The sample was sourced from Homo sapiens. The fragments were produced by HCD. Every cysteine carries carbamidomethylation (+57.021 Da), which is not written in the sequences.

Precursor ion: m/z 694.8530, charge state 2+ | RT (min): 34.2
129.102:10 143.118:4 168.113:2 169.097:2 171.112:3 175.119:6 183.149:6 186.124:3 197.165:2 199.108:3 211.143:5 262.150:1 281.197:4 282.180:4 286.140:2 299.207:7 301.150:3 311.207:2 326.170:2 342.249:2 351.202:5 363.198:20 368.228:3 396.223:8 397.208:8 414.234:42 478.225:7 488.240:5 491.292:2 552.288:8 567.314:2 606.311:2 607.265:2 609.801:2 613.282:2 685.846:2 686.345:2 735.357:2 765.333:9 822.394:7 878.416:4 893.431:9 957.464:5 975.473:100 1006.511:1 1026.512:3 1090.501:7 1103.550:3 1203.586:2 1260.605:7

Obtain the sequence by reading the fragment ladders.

Precursor m/z = 694.8530, charge = 2+, neutral mass = 1387.691 Da.

The y series goes from the C-terminus, and its starting value is water plus a proton (19.018):
y1 175.119: +156.101 = R
y2 262.150: +87.031 = S
y3 363.198: +101.048 = T
y4 478.225: +115.027 = D
y5 607.265: +129.040 = E
y7 765.333: +158.068 = a gap that may be A + S, or G + T (this step gives no order)
y8 878.416: +113.083 = L/I
y9 975.473: +97.057 = P
y10 1090.501: +115.028 = D
y11 1203.586: +113.085 = L/I
y12 1260.605: +57.019 = G
Last y -> MH+ (whole peptide): 128.09 = K

b series from the N-terminal end, starting value H+ (1.007):
b2 186.124: +185.117 = a gap that may be G + K (this step gives no order)
b3 299.207: +113.083 = L/I
b4 414.234: +115.027 = D
b? 1026.512: +612.278 = a gap (residues unknown)
Beyond the last b ion, up to the whole peptide (MH+, less water): 344.18 = a gap (residues unknown)

These steps get as far as KGLDPL<gap 158.068>EDTSR, leaving the gaps open. L is written for L/I.

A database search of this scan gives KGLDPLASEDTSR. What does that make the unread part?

158.068 Da is AS, whose residues add up to 158.069.
Total: 1387.694 Da calculated, 1387.691 Da from the precursor.

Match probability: 99%
Peak assignments:
ion	m/z
y9	975.47
b4	414.23
y3	363.20
y7	765.33
b4-18	396.22
b4-17	397.21
y12	1260.61
y4	478.23
b3	299.21
y10	1090.50
y1	175.12
PL-28 internal	183.15
y9-18	957.46
PL internal	211.14
y9^2	488.24
b3-18	281.20
y8	878.42
b3-17	282.18
GL-28 internal	143.12
b10	1026.51
GL internal	171.11
b2	186.12
b2-17	169.10
y5	607.27
prec-17^2	686.35
GLD internal	286.14
prec-18^2	685.85
b2-18	168.11
PLASED internal	613.28
y11	1203.59
LDP internal	326.17
y2	262.15